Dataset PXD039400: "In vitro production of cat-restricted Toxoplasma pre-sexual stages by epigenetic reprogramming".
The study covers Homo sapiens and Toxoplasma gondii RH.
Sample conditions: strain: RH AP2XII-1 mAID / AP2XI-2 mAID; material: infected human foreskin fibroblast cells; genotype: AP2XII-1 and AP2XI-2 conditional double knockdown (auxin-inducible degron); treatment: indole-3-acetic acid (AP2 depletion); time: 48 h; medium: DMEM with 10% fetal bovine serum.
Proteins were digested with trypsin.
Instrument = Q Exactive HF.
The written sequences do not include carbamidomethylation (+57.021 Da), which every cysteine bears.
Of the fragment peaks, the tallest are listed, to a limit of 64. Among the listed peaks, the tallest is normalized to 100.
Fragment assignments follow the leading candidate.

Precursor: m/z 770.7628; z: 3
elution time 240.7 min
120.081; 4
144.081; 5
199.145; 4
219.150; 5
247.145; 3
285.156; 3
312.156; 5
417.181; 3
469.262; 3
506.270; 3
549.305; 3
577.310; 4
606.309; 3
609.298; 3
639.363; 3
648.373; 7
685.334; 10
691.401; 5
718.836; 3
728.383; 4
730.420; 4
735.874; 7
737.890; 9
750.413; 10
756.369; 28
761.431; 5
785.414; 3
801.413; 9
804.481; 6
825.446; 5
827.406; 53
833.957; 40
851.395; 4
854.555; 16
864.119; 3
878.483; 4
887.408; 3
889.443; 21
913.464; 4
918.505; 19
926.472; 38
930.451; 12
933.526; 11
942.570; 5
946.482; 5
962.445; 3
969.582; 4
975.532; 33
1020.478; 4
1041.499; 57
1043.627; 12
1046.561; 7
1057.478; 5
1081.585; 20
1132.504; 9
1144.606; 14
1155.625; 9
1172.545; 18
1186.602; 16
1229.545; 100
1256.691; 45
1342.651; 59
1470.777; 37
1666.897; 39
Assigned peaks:
| m/z | ion |
|---|---|
| 854.555 | y7 |
| 969.582 | y8 |
| 1256.691 | y11 |
| 1470.777 | y13 |
| 785.414 | y14++ |
| 1666.897 | y15 |
| 833.957 | y15++ |
| 247.145 | b2 |
| 1155.625 | b11 |
| 825.446 | y15-NH3++ |
| 219.150 | a2 |
| 285.156 | internal IGN |
| 312.156 | internal PVD |
| 120.081 | imm F |
Best match: VFIGNLPVDVTDADLRPVLEK (confidence 0.90)
Formula: C105H172N26O32
Precursor error: +1.5 ppm
Intensity explained: 24%
Bonds covered: 8 of 20
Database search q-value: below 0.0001
Species: Toxoplasma gondii